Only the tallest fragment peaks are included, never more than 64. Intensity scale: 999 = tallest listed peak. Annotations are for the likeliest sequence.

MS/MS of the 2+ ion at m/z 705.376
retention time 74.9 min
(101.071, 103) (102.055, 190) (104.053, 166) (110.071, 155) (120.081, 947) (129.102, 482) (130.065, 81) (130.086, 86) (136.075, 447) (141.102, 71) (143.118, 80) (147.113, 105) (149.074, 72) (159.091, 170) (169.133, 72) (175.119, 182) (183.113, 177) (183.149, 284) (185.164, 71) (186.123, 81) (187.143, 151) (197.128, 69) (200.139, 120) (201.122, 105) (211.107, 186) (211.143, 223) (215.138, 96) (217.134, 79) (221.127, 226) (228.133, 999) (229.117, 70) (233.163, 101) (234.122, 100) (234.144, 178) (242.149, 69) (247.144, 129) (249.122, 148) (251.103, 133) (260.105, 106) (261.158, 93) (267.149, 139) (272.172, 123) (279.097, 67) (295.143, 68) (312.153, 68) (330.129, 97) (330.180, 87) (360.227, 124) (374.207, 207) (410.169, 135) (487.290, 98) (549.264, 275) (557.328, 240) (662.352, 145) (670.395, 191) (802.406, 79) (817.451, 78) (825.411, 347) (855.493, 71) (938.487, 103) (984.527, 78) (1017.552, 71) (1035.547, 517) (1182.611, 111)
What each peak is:
m/z 102.055: immonium E
m/z 120.081: immonium F
m/z 129.102: y1-H2O
m/z 130.086: y1-NH3
m/z 136.075: immonium Y
m/z 147.113: y1
m/z 159.091: immonium W
m/z 183.149: int(PI-CO)
m/z 200.139: a2
m/z 211.107: b2-NH3
m/z 211.143: int(PI)
m/z 228.133: b2
m/z 234.144: y2
m/z 374.207: int(PIY)
m/z 487.290: int(PIYL)
m/z 549.264: y4
m/z 662.352: y5
m/z 802.406: int(PIYLWE)
m/z 825.411: y6
m/z 938.487: y7
m/z 1035.547: y8
m/z 1182.611: y9
Best match: INFPIYLWESK
Estimated confidence: confident, 99%
Elemental formula: C70H100N14O17
Bond coverage: 8 of 10
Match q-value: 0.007
Measured neutral mass: 1408.737 Da

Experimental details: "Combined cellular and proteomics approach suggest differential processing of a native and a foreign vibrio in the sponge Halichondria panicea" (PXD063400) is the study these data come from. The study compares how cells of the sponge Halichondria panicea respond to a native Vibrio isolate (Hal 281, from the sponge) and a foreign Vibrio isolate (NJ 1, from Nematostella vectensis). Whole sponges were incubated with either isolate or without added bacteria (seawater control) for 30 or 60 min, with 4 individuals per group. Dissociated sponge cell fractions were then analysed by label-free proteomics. Conditions of this sample: organism: Halichondria panicea; material: dissociated sponge cells. The protease here was trypsin. Instrument and fragmentation method: Q Exactive Plus, HCD.